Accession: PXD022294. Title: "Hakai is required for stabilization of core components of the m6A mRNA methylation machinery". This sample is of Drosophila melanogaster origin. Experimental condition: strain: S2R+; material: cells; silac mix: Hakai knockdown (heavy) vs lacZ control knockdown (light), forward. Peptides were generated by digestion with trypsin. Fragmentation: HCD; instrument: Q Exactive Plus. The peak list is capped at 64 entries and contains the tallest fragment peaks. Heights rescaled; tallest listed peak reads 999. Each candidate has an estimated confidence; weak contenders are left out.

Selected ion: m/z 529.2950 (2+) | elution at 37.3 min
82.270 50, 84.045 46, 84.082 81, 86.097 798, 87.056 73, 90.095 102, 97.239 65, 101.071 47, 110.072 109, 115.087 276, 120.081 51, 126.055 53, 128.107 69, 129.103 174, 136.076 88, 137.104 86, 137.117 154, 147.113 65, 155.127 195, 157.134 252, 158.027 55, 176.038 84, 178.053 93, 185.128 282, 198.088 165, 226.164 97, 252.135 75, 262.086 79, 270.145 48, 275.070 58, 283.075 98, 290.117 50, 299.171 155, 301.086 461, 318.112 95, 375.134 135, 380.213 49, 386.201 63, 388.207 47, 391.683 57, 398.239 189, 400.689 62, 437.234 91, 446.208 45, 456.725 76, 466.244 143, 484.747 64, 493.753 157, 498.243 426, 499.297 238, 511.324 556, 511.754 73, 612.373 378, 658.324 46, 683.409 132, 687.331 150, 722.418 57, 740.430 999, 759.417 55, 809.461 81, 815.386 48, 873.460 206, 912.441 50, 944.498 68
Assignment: LANM(+15.99)IGTSVK(+8.01)
Probability correct: 0.99
Formula: C38[13C]6H80N10[15N]2O15S
Precursor error: +2.4 ppm
Organism: Drosophila melanogaster
Residues the ladder does not order: G6-V9
Peak labels: 86.097 [immonium L/I], 87.056 [immonium N], 137.117 [y1-H2O], 155.127 [y1], 157.134 [a2], 185.128 [b2], 299.171 [b3], 380.213 [y7^2], 437.234 [y8^2], 446.208 [b4], 499.297 [y5], 759.417 [y7], 809.461 [y8-CH4SO], 873.460 [y8], 944.498 [y9]